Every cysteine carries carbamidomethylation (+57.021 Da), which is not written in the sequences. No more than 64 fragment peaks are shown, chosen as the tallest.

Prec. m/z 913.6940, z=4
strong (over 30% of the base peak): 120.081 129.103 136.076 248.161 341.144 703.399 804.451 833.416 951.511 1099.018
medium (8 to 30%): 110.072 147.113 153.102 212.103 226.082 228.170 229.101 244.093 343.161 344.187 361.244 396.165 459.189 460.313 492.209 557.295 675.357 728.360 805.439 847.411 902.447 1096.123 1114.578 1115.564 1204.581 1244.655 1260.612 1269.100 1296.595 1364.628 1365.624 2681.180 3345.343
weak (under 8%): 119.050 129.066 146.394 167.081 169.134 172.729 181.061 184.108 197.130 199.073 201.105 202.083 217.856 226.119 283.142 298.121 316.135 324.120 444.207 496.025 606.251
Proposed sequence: VKFSDAGQPMSFVLEFHFEPNEYFTNEVLTK isolated at M+1
Estimated probability: 0.90
Other contenders: none found
Modified residues: none | Formula: C170H244N38O50S | Theoretical neutral mass: 3649.7439 Da | Share of listed intensity explained: 76% | Backbone bonds with an ion: 12 of 30 | Residues the ladder does not order: V1-K2, F3-Q8, P9-E19, P20-N21, N26-E27
Annotated peaks: 147.113: y_1; 248.161: y_2; 361.244: y_3; 460.313: y_4; 703.399: y_6; 804.451: y_7; 951.511: y_8; 1114.578: y_9; 228.170: b_2; 833.416: b_8; 1099.018: b_19^2+; 1204.581: b_21^2+; 1269.100: b_22^2+; 129.103: y_1-18; 129.066: int(AG); 184.108: int(PN-28); 201.105: int(PM-28); 212.103: int(PN); 226.082: int(NE-18); 226.119: int(QP); 229.101: int(PM); 244.093: int(NE); 283.142: int(GQP); 298.121: int(PMS-18); 316.135: int(PMS); 341.144: int(EPN); 343.161: int(NEV); 444.207: int(TNEV); 492.209: int(FTNE); 675.357: int(PMSFVL); 110.072: immonium H; 120.081: immonium F; 136.076: immonium Y

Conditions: Sampled organism(s): Homo sapiens. Proteins were digested with trypsin. The spectra were recorded with HCD fragmentation.